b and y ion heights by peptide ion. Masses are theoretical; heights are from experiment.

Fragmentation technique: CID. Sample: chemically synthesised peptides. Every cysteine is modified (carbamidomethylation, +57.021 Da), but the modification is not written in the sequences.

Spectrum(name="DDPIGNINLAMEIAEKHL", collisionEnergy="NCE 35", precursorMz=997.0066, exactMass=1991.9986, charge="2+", peak_list=[
    (328.11, 2, "b3"),
    (397.26, 2, "y3"),
    (441.20, 1, "b4"),
    (498.22, 2, "b5"),
    (521.27, 1, "y9^2+"),
    (526.30, 2, "y4"),
    (597.34, 5, "y5"),
    (612.26, 3, "b6"),
    (634.84, 1, "y11^2+"),
    (691.38, 2, "y12^2+"),
    (710.42, 4, "y6"),
    (725.35, 8, "b7"),
    (748.40, 2, "y13^2+"),
    (776.91, 10, "y14^2+"),
    (833.45, 3, "y15^2+"),
    (839.39, 8, "b8"),
    (839.46, 8, "y7"),
    (881.98, 100, "y16^2+"),
    (931.46, 20, "b17^2+"),
    (939.49, 57, "y17^2+"),
    (952.47, 13, "b9"),
    (970.50, 10, "y8"),
    (1023.51, 3, "b10"),
    (1041.54, 10, "y9"),
    (1154.55, 5, "b11"),
    (1154.62, 5, "y10"),
    (1268.67, 11, "y11"),
    (1283.59, 2, "b12"),
    (1381.75, 4, "y12"),
    (1396.68, 2, "b13"),
    (1467.71, 1, "b14"),
    (1495.79, 3, "y13"),
    (1552.82, 6, "y14"),
    (1596.76, 1, "b15"),
    (1665.90, 1, "y15"),
    (1724.85, 1, "b16"),
    (1762.95, 1, "y16")
])

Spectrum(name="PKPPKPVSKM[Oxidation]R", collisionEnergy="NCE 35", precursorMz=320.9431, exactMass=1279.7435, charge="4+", peak_list=[
    (150.75, 1, "y3^3+"),
    (162.11, 1, "b3^2+"),
    (175.12, 4, "y1"),
    (226.15, 29, "b2"),
    (245.14, 40, "y6^3+"),
    (248.83, 3, "b7^3+"),
    (274.68, 80, "b5^2+"),
    (287.84, 1, "y7^3+"),
    (323.21, 2, "b3"),
    (352.54, 74, "y9^3+"),
    (367.20, 100, "y6^2+"),
    (369.55, 2, "b10^3+"),
    (372.74, 5, "b7^2+"),
    (395.24, 25, "y10^3+"),
    (416.26, 3, "b8^2+"),
    (431.25, 1, "y7^2+"),
    (450.25, 3, "y3"),
    (479.78, 4, "y8^2+"),
    (480.31, 7, "b9^2+"),
    (537.28, 13, "y4"),
    (548.36, 1, "b5"),
    (733.40, 1, "y6")
])

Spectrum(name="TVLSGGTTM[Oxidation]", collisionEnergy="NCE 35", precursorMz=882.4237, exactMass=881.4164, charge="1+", peak_list=[
    (267.10, 3, "y2"),
    (314.21, 1, "b3"),
    (368.15, 6, "y3"),
    (401.24, 1, "b4"),
    (425.17, 3, "y4"),
    (458.26, 1, "b5"),
    (482.19, 16, "y5"),
    (515.28, 4, "b6"),
    (569.22, 38, "y6"),
    (616.33, 13, "b7"),
    (682.31, 100, "y7"),
    (717.38, 19, "b8"),
    (781.38, 2, "y8")
])

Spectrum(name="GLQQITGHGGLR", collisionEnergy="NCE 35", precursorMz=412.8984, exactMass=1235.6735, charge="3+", peak_list=[
    (171.11, 21, "b2"),
    (173.12, 1, "y3^2+"),
    (175.12, 1, "y1"),
    (270.16, 2, "y5^2+"),
    (288.20, 1, "y2"),
    (298.67, 32, "y6^2+"),
    (299.17, 32, "b3"),
    (349.19, 37, "y7^2+"),
    (402.25, 2, "y4"),
    (405.73, 21, "y8^2+"),
    (427.23, 2, "b4"),
    (469.76, 62, "y9^2+"),
    (531.79, 1, "b11^2+"),
    (533.79, 100, "y10^2+"),
    (539.30, 1, "y5"),
    (540.31, 7, "b5"),
    (590.33, 1, "y11^2+"),
    (596.33, 1, "y6"),
    (641.36, 6, "b6"),
    (697.37, 1, "y7"),
    (698.38, 1, "b7"),
    (810.46, 1, "y8")
])

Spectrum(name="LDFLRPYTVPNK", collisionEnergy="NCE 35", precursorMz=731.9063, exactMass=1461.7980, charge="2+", peak_list=[
    (229.12, 1, "b2"),
    (261.16, 3, "y2"),
    (358.21, 47, "y3"),
    (361.20, 1, "y6^2+"),
    (371.72, 1, "b6^2+"),
    (376.19, 2, "b3"),
    (409.72, 1, "y7^2+"),
    (453.25, 1, "b7^2+"),
    (457.28, 4, "y4"),
    (487.77, 1, "y8^2+"),
    (489.27, 2, "b4"),
    (503.77, 1, "b8^2+"),
    (544.32, 4, "y9^2+"),
    (553.31, 1, "b9^2+"),
    (558.32, 4, "y5"),
    (601.83, 2, "b10^2+"),
    (617.85, 50, "y10^2+"),
    (645.37, 9, "b5"),
    (658.85, 1, "b11^2+"),
    (675.36, 8, "y11^2+"),
    (721.39, 1, "y6"),
    (742.42, 1, "b6"),
    (818.44, 8, "y7"),
    (905.49, 5, "b7"),
    (974.54, 3, "y8"),
    (1006.54, 8, "b8"),
    (1087.63, 8, "y9"),
    (1105.60, 100, "b9"),
    (1202.66, 1, "b10"),
    (1234.69, 1, "y10"),
    (1316.70, 12, "b11")
])